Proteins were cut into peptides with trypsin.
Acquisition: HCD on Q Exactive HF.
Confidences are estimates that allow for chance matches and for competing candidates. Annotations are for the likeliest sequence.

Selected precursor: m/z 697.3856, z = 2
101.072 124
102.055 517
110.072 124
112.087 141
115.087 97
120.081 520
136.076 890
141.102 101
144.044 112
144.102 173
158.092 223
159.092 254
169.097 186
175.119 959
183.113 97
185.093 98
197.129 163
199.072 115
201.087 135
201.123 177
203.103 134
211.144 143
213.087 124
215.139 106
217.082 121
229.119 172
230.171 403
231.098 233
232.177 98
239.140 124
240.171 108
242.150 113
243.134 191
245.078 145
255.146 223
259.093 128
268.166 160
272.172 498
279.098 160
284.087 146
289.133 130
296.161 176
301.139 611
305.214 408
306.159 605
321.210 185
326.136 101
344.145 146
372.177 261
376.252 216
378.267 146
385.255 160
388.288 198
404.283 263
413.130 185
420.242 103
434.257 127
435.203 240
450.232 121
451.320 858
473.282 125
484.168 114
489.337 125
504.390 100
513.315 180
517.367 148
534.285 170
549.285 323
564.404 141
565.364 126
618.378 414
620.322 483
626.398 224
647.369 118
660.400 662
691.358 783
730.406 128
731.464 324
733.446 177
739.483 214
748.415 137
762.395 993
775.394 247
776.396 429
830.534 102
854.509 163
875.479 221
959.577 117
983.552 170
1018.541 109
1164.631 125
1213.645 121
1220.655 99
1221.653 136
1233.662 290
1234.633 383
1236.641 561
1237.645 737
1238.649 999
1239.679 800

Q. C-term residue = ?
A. Arginine, i.e. R.

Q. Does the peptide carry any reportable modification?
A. Yes. Mods: a TMTpro tag on the N-terminus.

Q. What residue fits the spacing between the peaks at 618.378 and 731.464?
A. The step is 113.086; leucine or isoleucine (L/I) has residue mass 113.084 and matches it.

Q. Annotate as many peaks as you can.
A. 175.119 = y1 +R, 306.159 = y2 +M, 435.203 = y3 +E, 776.396 = y6 +LVE, 376.252 = b1 +[+304.2071]-A, 489.337 = b2 +L, 618.378 = b3 +E, 731.464 = b4 +L, 830.534 = b5 +V, 959.577 = b6 +E, 158.092 = y1-17, 289.133 = y2-17, 102.055 = Imm-E, 112.087 = Imm-R-17, 305.214 = intact tag

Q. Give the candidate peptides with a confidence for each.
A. [+304.2071]-ALELVEEMR - 99%
Probable co-eluting peptide: [+304.2071]-EDAAAITEEDLLQIPR [z=3] - 272.172 = y2, 385.255 = y3, 513.315 = y4, 549.285 = b2, 620.322 = b3, 626.398 = y5, 691.358 = b4, 739.483 = y6, 762.395 = b5, 854.509 = y7, 875.479 = b6, 983.552 = y8, 1213.645 = y10